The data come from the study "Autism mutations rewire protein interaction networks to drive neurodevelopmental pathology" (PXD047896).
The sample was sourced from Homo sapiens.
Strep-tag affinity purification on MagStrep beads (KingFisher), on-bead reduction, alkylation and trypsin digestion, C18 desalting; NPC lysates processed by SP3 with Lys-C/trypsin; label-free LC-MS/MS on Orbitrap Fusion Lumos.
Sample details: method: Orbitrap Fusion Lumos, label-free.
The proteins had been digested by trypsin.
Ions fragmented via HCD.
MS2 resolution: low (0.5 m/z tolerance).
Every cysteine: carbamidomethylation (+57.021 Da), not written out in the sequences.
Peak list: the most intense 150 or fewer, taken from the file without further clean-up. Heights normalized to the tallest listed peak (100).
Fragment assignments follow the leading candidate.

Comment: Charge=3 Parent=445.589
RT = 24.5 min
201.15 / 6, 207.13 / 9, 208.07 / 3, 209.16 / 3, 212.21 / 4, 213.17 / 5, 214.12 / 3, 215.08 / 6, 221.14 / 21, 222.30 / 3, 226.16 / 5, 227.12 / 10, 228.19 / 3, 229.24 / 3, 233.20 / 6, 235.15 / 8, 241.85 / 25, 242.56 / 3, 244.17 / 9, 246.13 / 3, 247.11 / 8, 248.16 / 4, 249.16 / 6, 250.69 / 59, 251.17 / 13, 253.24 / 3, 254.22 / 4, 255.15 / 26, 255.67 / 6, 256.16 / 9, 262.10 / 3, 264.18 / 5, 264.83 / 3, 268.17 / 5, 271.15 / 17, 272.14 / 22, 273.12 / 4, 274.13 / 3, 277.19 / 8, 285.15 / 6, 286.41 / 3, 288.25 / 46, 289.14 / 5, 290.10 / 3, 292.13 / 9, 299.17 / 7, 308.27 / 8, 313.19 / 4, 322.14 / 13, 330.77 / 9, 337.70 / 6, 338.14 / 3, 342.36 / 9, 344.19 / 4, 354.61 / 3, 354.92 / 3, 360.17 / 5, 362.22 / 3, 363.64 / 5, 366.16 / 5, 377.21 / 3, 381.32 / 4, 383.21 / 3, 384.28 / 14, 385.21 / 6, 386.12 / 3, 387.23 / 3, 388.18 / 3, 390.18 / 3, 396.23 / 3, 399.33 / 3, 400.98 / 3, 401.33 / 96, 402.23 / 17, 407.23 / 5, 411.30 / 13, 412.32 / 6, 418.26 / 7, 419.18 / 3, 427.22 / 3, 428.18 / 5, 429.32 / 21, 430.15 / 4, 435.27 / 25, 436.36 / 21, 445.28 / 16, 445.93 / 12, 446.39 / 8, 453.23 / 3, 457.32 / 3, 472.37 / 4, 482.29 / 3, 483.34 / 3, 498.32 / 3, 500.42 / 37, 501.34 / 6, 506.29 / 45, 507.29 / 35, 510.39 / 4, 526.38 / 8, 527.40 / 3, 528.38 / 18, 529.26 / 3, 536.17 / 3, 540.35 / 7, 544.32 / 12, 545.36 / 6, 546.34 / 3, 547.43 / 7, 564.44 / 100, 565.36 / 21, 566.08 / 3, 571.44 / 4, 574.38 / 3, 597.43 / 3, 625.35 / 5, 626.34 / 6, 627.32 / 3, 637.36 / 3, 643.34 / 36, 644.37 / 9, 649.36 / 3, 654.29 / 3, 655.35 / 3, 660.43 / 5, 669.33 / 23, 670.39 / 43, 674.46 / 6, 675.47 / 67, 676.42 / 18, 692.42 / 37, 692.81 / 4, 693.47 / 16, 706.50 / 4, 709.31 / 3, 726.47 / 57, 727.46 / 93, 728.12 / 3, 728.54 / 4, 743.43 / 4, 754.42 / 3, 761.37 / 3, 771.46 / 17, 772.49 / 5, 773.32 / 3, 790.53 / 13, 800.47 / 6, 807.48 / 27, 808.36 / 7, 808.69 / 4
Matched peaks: 288.25 is y2, 322.14 is b6 2+, 342.36 is b3, 384.28 is y3-NH3, 401.33 is y3, 402.23 is y3 iso1, 411.30 is b4-H2O, 429.32 is b4, 430.15 is b4 iso1, 528.38 is b5, 529.26 is b5 iso1, 564.44 is y4, 565.36 is y4 iso1, 643.34 is b6, 644.37 is b6 iso1, 692.42 is y5, 771.46 is b7, 772.49 is b7 iso1, 807.48 is y6, 808.36 is y6 iso1
ID: RKGSVDQYLLR, probability 0.99
Mods: none; Calculated monoisotopic mass: 1333.7466 Da; Matched intensity: 30%; Bonds covered: 7 of 10; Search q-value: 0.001; Organism: Homo sapiens